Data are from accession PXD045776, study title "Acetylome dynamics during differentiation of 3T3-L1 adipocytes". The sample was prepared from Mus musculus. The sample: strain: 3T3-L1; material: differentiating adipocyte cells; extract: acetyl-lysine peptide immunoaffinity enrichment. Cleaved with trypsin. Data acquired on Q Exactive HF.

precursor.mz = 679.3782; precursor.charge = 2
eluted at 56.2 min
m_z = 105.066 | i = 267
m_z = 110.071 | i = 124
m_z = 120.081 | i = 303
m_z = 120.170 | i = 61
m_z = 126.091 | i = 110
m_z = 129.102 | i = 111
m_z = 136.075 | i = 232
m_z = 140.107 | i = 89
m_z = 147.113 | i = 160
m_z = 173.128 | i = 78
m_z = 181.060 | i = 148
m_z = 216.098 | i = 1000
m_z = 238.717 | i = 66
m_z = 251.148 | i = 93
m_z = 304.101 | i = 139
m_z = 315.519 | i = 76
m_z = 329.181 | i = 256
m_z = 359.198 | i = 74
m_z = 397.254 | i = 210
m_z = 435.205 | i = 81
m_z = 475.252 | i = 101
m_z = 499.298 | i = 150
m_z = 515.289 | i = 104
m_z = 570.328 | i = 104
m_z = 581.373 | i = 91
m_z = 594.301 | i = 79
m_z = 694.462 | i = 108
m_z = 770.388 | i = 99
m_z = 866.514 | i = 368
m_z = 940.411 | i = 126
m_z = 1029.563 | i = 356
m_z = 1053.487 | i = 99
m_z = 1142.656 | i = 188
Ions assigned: 147.11 [y1]; 397.25 [y3]; 581.37 [y4]; 694.46 [y5]; 866.51 [y7]; 1029.56 [y8]; 515.29 [y8(2+)]; 1142.66 [y9]; 216.10 [b2]; 329.18 [b3]; 129.10 [y1-18]; 251.15 [internal HL]; 110.07 [imm. H]; 136.08 [imm. Y]
Plausible peptides: {"SQLYGDLK(prop)HLK": 0.90}
Formula: C62H100N16O18 | Calculated mass: 1356.7402 Da | Mass error: +1.2 ppm | Bonds covered: 7 of 10 | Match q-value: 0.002 | Protein: Succinate dehydrogenase [ubiquinone] flavoprotein subunit, mitochondrial (Sdha, Q8K2B3) | Position in protein: 540-550 | Species: Mus musculus | Cleavage: one end was not made by the enzyme